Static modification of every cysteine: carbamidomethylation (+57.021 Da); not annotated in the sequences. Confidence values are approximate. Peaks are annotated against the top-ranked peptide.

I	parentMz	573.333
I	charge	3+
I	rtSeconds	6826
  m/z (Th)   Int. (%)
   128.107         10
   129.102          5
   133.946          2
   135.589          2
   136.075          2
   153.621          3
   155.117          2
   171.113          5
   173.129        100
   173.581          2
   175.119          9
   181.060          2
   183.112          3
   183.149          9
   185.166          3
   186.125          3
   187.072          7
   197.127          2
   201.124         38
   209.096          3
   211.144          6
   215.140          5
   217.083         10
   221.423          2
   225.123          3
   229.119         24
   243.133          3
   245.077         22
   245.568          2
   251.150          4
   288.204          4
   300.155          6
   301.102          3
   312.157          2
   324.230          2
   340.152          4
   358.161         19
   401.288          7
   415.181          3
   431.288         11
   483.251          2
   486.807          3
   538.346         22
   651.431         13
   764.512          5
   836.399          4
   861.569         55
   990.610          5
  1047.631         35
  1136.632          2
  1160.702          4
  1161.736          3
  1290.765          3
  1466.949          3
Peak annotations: {"173.13": "a2", "861.57": "y7", "201.12": "b2", "1047.63": "y9", "229.12": "internal ID", "538.35": "y4", "245.08": "internal DE", "358.16": "internal IDE", "651.43": "y5", "431.29": "y7(2+)", "217.08": "internal DE-CO", "175.12": "y1", "183.15": "internal PL-CO", "187.07": "internal GE", "401.29": "y3", "300.16": "internal EIG", "211.14": "internal PL", "215.14": "internal EI-CO", "171.11": "internal IG", "764.51": "y6", "990.61": "y8", "251.15": "internal IH", "340.15": "internal IDE-H2O", "288.20": "y2", "183.11": "b2-H2O", "415.18": "internal DEIG", "486.81": "y8-H2O(2+)", "225.12": "internal EI-H2O", "243.13": "internal EI", "324.23": "internal PLI"}
Shortlist: {"TVIDEIGEPLIHLIR": "99%"}
Mods: none | Chemical formula: C78H132N20O23 | Monoisotopic mass: 1716.9774 Da | Intensity explained: 86% | Backbone bonds with an ion: 10 of 14 | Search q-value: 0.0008 | Observed mass: 1716.977 Da | Order not shown by the fragments: T1-V2, I3-I6

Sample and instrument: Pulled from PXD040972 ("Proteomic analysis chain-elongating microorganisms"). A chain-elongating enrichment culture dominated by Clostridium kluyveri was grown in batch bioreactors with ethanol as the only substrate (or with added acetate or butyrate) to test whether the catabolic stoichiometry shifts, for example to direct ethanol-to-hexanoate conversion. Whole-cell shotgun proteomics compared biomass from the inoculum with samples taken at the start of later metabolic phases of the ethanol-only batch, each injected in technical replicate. The proteins underwent trypsin digestion. Fragmentation was carried out by HCD, with Q Exactive as the instrument.